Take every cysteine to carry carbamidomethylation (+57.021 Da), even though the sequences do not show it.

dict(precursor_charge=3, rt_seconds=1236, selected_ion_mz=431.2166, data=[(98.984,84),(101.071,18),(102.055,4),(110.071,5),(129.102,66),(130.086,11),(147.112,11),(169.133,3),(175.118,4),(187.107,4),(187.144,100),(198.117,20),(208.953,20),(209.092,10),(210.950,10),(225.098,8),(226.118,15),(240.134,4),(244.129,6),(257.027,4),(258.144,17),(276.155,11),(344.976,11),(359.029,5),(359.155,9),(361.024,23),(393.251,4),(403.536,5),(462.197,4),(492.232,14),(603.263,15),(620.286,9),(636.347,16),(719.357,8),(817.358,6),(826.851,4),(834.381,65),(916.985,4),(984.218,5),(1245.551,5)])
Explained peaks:
y1 +K	147.112
y2 +E	276.155
y4 +SE	492.232
y5 +Q	620.286
y6 +V	719.357
y7 +D	834.381
y1-H2O	129.102
y1-NH3	130.086
y2-H2O	258.144
y5-NH3	603.263
y7-NH3	817.358
a2	187.144
internal DK	244.129
internal DKD	359.155
immonium Q	101.071
immonium E	102.055
Interpretation: TIDKDVQSEEK (confidence 0.99)
Mods: none
Calculated monoisotopic mass: 1290.6303 Da
Precursor mass error: -1.8 ppm
Backbone bonds with an ion: 6 of 10
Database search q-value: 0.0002
Measured neutral mass: 1290.628 Da
Residues the ladder does not order: T1-K4, S8-E9

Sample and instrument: The sample was taken from Schistosoma mansoni. Sample details: material: esophageal fragment of adult worm; time: adult, 45 days after mouse infection. Protease for the digest: trypsin. Acquisition was done on Q Exactive HF.